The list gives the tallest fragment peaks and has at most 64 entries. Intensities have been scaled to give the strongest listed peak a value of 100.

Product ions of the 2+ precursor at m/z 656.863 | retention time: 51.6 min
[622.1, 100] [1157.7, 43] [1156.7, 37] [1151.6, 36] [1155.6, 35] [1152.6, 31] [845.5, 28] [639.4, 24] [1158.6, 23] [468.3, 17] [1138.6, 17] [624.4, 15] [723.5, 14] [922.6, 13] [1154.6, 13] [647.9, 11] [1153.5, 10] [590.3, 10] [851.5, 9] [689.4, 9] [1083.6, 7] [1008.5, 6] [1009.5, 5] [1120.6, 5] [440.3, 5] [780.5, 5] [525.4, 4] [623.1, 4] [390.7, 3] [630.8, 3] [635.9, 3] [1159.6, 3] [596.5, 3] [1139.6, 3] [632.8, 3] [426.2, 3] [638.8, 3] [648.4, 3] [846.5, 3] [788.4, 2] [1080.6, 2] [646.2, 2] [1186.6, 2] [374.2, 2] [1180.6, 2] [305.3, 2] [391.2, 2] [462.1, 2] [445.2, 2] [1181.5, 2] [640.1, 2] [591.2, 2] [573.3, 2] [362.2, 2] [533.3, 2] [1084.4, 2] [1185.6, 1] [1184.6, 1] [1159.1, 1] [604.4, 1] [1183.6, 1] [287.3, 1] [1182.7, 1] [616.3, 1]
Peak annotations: 374.2 y3-17, 391.2 y3, 440.3 a1, 468.3 b1, 525.4 b2, 590.3 y6, 591.2 y6 isotope, 596.5 a3, 624.4 b3, 647.9 p-18^2+, 689.4 y7, 723.5 b4, 780.5 b5, 788.4 y8, 845.5 y9, 846.5 y9 isotope, 851.5 b6, 922.6 b7, 1120.6 b9-18, 1138.6 b9, 1139.6 b9 isotope
Peptide call: [+304.2071]-YGVVGAASER
Certainty: 0.99
Chemical formula: C51[13C]7H94N14[15N]2O18; Calculated monoisotopic mass: 1311.7108 Da; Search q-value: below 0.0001; Source protein: Phosphatase (KY5_4167, A0A291QCK8); Residues: 313-322; Measured neutral mass: 1311.711 Da

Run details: The biological source of the sample is Streptomyces formicae. Conditions of this sample: material: whole-cell biomass; medium: SFM agar; time: 5 days growth. Protein digestion was performed with trypsin. Instrument: Orbitrap Eclipse; fragmentation: CID. Fragment masses are of low resolution, good to about 0.5 m/z.